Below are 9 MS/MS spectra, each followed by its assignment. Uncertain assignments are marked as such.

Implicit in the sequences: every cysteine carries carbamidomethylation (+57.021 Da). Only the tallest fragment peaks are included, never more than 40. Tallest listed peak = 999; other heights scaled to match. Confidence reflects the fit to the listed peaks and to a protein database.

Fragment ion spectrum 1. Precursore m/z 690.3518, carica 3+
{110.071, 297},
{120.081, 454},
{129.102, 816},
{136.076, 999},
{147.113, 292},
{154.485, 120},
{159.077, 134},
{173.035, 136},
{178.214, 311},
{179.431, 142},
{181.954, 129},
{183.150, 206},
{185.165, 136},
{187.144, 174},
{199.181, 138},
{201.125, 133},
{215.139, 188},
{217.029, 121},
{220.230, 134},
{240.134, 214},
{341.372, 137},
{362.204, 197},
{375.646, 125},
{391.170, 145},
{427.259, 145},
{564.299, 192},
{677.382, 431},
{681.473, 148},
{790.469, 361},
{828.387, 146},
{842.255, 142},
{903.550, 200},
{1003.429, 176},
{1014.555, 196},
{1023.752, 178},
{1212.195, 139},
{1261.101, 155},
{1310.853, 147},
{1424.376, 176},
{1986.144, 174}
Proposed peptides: unknown

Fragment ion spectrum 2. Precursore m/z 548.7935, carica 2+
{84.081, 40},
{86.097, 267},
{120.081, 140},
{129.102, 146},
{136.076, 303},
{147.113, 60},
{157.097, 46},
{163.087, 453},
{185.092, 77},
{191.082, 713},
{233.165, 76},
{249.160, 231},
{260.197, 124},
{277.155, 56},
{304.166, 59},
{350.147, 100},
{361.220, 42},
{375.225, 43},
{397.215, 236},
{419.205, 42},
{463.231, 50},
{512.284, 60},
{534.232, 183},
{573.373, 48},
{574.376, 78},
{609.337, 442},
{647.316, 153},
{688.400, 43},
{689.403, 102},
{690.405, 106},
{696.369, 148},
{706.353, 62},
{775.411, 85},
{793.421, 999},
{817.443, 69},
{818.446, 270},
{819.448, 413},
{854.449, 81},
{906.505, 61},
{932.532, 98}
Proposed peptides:
#1 (+42.01)-FLPSPHDIK picked at isotope +1 (90%)
Fragment ions:
* 84.08 = immonium K-NH3
* 86.10 = immonium L/I
* 120.08 = immonium F
* 129.10 = y1-H2O
* 147.11 = y1
* 260.20 = y2
* 350.15 = internal PHD
* 375.23 = y3
* 397.22 = y7²⁺
* 419.21 = internal PSPH
* 463.23 = internal PHDI
* 512.28 = y4
* 534.23 = internal PSPHD
* 609.34 = y5
* 647.32 = internal PSPHDI
* 696.37 = y6
* 775.41 = y7-H2O
* 793.42 = y7
* 906.51 = y8

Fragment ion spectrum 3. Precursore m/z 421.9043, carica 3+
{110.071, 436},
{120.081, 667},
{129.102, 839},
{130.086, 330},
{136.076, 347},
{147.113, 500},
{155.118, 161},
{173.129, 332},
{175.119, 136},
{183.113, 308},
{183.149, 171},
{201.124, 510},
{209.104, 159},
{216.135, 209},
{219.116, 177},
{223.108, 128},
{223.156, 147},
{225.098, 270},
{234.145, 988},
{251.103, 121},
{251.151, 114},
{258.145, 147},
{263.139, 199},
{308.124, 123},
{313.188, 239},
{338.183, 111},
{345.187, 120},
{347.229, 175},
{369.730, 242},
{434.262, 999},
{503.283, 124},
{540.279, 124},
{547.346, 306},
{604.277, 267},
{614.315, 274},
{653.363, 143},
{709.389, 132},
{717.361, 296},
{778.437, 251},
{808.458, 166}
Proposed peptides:
#1 M(+15.99)VDKNLISISK (99%)
Fragment ions:
* 129.10 = y1-H2O
* 130.09 = y1-NH3
* 147.11 = y1
* 183.11 = b2-CH4SO
* 216.14 = y2-H2O
* 219.12 = a2
* 234.15 = y2
* 347.23 = y3
* 434.26 = y4
* 540.28 = b5-CH4SO
* 547.35 = y5
* 604.28 = b5
* 653.36 = b6-CH4SO
* 717.36 = b6

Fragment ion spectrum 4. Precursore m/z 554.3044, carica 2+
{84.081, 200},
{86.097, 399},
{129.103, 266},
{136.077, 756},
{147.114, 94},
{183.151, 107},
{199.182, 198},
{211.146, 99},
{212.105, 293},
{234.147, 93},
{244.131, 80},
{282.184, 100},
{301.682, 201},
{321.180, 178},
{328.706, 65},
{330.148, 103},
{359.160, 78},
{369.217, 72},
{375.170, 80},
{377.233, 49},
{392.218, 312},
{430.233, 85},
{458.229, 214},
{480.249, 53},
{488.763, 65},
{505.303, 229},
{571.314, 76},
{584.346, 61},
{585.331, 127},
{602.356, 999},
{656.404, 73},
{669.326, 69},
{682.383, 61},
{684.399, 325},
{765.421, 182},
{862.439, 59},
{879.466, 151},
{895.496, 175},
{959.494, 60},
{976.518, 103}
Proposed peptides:
#1 KDN(+0.98)VLLEFK picked at isotope +1 (90%)
Fragment ions:
* 84.08 = immonium K-NH3
* 86.10 = immonium L/I
* 129.10 = y1-H2O
* 147.11 = y1
* 244.13 = b2
* 359.16 = b3
* 430.23 = a4
* 458.23 = b4
* 571.31 = b5
* 656.40 = a6
* 684.40 = b6

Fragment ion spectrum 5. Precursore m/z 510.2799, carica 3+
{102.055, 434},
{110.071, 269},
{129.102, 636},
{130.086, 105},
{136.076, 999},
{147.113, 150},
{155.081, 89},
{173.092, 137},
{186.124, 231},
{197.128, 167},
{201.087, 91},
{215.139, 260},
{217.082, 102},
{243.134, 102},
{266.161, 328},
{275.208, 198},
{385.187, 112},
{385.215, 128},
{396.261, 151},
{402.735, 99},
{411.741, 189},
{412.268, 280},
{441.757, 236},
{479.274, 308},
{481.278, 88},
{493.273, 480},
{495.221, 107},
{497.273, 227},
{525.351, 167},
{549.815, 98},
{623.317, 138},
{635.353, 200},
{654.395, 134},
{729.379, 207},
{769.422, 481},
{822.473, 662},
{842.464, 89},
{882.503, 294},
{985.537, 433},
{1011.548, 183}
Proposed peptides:
#1 (+42.01)-IDYVKVDEIHKK (90%)
Fragment ions:
* 102.06 = immonium E
* 110.07 = immonium H
* 129.10 = y1-H2O
* 130.09 = y1-NH3
* 136.08 = immonium Y
* 147.11 = y1
* 243.13 = a2
* 275.21 = y2
* 385.22 = y6²⁺
* 412.27 = y3
* 495.22 = internal DEIH
* 525.35 = y4
* 654.40 = y5
* 769.42 = y6

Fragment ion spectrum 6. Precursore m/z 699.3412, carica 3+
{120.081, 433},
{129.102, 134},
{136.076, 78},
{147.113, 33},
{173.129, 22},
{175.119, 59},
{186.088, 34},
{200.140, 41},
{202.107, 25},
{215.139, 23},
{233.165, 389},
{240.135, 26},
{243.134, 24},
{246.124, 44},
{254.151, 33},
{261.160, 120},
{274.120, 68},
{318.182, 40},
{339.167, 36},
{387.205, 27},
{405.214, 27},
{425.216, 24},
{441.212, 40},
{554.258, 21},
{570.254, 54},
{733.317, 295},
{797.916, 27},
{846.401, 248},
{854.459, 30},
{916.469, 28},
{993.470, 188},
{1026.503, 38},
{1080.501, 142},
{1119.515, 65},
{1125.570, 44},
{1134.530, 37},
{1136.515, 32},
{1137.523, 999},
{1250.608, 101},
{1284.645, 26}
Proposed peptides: no reliable match

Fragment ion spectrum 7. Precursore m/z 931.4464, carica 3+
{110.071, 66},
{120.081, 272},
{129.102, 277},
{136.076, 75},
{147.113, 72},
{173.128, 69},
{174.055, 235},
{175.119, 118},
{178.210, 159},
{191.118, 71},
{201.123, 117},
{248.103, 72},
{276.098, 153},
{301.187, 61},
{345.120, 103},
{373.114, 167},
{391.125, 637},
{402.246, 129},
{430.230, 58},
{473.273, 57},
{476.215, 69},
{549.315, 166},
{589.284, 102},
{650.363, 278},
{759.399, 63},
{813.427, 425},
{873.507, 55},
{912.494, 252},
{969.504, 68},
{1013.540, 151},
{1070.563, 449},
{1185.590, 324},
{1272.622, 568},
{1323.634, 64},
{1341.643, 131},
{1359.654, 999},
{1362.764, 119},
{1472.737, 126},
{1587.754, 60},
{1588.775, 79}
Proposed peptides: no peptide assigned

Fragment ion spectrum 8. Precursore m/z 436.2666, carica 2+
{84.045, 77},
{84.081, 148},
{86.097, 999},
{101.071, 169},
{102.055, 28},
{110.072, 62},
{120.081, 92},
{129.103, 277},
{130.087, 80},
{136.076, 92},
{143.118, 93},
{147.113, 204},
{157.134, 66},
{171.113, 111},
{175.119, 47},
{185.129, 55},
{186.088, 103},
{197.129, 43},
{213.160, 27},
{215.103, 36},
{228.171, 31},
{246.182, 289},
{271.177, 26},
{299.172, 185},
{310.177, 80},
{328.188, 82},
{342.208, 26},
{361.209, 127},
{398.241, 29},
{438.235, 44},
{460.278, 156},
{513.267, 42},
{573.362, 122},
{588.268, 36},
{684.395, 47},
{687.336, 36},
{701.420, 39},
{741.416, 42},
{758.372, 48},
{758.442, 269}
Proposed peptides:
#1 LGAGN(+0.98)VLVK (99%)
Fragment ions:
* 84.08 = immonium K-NH3
* 86.10 = immonium L/I
* 129.10 = y1-H2O
* 130.09 = y1-NH3
* 143.12 = a2
* 147.11 = y1
* 171.11 = b2
* 186.09 = internal GAG
* 213.16 = internal VL
* 215.10 = internal N(+0.98)V
* 228.17 = y2-H2O
* 246.18 = y2
* 271.18 = a4
* 299.17 = b4
* 328.19 = internal N(+0.98)VL
* 513.27 = b6
* 573.36 = y5
* 684.40 = y7-NH3
* 701.42 = y7
* 741.42 = y8-NH3
* 758.44 = y8

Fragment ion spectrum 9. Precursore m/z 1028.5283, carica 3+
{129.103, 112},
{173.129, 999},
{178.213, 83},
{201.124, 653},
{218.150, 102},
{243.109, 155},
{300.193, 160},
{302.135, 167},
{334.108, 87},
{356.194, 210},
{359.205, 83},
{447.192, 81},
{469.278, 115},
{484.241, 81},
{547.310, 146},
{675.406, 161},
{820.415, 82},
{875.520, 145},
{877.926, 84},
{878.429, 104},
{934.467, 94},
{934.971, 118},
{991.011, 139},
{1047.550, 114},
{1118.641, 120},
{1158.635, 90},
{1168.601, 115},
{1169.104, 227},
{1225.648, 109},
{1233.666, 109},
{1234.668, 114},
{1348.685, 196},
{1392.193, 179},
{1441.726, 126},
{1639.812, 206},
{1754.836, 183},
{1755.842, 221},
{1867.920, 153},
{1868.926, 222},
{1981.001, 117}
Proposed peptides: unknown

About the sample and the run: Organism: Borreliella burgdorferi.